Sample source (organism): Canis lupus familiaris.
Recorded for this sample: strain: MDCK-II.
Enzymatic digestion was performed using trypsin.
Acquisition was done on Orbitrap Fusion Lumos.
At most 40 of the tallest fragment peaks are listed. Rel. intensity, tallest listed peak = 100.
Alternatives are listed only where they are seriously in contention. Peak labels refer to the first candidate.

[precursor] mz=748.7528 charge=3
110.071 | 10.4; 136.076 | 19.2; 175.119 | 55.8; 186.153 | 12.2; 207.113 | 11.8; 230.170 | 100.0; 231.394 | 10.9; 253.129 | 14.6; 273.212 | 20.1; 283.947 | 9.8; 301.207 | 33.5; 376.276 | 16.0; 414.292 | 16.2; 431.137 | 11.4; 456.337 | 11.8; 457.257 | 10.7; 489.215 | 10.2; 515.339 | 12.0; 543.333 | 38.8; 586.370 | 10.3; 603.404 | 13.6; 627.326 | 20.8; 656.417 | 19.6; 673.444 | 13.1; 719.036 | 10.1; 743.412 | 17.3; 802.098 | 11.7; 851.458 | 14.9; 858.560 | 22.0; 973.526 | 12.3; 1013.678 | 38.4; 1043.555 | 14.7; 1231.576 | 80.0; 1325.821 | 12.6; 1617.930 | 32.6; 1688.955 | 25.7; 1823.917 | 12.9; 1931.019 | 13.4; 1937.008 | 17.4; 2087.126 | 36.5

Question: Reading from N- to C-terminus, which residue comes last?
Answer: Arginine, written R.

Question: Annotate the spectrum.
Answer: 175.119 (y1), 627.326 (y5), 1231.576 (y10), 851.458 (y12++), 301.207 (b1), 414.292 (b2), 543.333 (b3), 656.417 (b4), 1013.678 (b5), 1325.821 (b8), 1617.930 (b10), 1688.955 (b11), 273.212 (a1), 515.339 (a3), 136.076 (imm(Y)), 230.170 (tag ion)

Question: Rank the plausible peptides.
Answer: (tmt)-ALELK(tmt)PQSYEAFYAR (confidence 99%)

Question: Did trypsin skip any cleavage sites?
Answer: The peptide contains none.

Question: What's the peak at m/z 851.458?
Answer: m/z 851.458 = y12++; the last 12 residues (LKPQSYEAFYAR), charge 2+.